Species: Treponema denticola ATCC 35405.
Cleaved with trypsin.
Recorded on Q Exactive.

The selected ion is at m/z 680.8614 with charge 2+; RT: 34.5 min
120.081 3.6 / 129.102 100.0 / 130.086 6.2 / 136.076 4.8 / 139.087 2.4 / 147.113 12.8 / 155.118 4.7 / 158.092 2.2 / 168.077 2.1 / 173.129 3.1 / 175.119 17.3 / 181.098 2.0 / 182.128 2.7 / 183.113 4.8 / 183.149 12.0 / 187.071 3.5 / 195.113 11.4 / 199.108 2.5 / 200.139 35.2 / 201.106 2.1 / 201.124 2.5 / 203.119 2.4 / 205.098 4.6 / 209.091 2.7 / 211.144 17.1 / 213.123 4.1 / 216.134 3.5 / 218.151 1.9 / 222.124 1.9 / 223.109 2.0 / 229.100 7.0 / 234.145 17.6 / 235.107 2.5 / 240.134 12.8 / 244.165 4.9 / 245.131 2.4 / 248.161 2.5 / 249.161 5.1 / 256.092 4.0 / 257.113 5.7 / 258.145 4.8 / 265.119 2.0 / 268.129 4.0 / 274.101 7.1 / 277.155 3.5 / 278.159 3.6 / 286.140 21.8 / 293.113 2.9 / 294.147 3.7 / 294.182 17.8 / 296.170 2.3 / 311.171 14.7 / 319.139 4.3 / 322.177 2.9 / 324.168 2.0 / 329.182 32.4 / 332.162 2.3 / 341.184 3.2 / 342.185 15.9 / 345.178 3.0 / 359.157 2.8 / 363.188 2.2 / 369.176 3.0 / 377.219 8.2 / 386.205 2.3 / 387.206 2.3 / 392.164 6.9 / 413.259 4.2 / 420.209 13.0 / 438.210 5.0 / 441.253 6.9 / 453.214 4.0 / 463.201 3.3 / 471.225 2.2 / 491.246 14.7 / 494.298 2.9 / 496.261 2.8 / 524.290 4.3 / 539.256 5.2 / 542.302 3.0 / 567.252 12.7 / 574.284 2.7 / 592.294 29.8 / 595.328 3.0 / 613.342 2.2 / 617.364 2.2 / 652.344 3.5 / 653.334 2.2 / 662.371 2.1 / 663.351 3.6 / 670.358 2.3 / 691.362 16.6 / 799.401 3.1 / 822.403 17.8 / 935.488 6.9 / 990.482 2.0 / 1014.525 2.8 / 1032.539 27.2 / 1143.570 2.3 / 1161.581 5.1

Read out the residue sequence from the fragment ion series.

The precursor ion (m/z 680.8614, charge 2+) has a neutral mass of 1359.708 Da.

Reading the y ions from the C-terminus, with water plus a proton (19.018) as the start:
y1 147.113: +128.095 = K
y2 234.145: +87.032 = S
y3 363.188: +129.043 = E
y4 420.209: +57.021 = G
y5 491.246: +71.037 = A
y6 592.294: +101.048 = T
y7 691.362: +99.068 = V
y8 822.403: +131.041 = M
y9 935.488: +113.085 = L/I
y10 1032.539: +97.051 = P
y11 1161.581: +129.042 = E
Step from the last y ion to MH+: 199.13 = a gap that fits A + K (order open)

Take a proton (1.007) as the start and read the b series from the N-terminus:
b2 200.139: +199.132 = a gap that fits A + K (order open)
b3 329.182: +129.043 = E
b(n) 670.358: +341.176 = residues not identified by this step

Putting the steps together: [199.132 Da]EPLMVTAGESK. This is not a full sequence. Leu and Ile weigh the same, so both are written L.

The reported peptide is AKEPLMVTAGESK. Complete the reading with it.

199.132 Da is AK, whose residues add up to 199.132.
The peptide's calculated mass is 1359.707 Da.

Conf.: confident, 99%
Ions assigned: y1 at 147.11; y2 at 234.15; y3 at 363.19; y4 at 420.21; y5 at 491.25; y6 at 592.29; y7 at 691.36; y8 at 822.40; y9 at 935.49; y10 at 1032.54; y11 at 1161.58; b2 at 200.14; b3 at 329.18; b6 at 670.36; y1-18 at 129.10; y1-17 at 130.09; y2-18 at 216.13; y3-18 at 345.18; y6-18 at 574.28; y10-18 at 1014.53; y11-18 at 1143.57; b2-18 at 182.13; b2-17 at 183.11; b3-18 at 311.17; b6-18 at 652.34; b6-17 at 653.33; int. GES-18 at 256.09; int. GES at 274.10; int. MVT at 332.16; int. PLM at 342.19; int. TAGE at 359.16; int. PLMV at 441.25; int. EPLM at 471.23; int. PLMVT at 542.30; int. PLMVTA at 613.34